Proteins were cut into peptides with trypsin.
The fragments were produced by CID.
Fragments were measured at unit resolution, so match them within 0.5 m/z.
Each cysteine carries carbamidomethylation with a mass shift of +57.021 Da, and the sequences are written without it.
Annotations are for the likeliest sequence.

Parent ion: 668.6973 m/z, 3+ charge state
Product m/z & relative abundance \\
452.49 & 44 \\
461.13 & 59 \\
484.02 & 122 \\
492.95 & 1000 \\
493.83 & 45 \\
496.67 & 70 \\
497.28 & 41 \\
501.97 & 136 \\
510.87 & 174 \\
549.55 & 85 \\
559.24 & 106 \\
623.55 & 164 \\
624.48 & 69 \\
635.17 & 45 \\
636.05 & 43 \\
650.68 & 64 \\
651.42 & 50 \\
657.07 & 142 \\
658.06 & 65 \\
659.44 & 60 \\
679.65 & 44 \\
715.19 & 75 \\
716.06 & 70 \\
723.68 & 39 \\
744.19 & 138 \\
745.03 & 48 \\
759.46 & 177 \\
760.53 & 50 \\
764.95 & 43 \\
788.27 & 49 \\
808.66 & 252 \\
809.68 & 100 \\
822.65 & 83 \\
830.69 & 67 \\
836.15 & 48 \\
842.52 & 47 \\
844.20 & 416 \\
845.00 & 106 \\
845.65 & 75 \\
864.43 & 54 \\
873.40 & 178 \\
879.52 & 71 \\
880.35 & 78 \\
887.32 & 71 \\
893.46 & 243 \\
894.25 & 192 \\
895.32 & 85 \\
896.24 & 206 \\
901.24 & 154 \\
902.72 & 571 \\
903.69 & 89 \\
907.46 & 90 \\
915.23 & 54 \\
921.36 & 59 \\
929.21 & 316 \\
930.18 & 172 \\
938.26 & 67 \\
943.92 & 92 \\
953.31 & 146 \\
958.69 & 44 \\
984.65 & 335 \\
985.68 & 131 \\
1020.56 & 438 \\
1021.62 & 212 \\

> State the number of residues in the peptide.
A total of 19 residues.

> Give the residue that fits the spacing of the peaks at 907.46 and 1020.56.
The step is 113.10; leucine or isoleucine (L/I) has residue mass 113.08 and matches it.

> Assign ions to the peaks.
* 984.65 = y9
* 492.95 = y9 2+
* 549.55 = y10 2+
* 902.72 = y17 2+
* 953.31 = y18 2+
* 907.46 = b9
* 1020.56 = b10
* 510.87 = b10 2+
* 623.55 = b12 2+
* 844.20 = b16 2+
* 901.24 = b17 2+
* 929.21 = b18 2+
* 501.97 = b10-H2O 2+
* 559.24 = y5 or b11 2+
* 759.46 = y7 or y14 2+
* 985.68 = y9 M+1
* 1021.62 = b10 M+1

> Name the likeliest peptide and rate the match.
1) VTGQTHGPELPQSIELIGK [99%]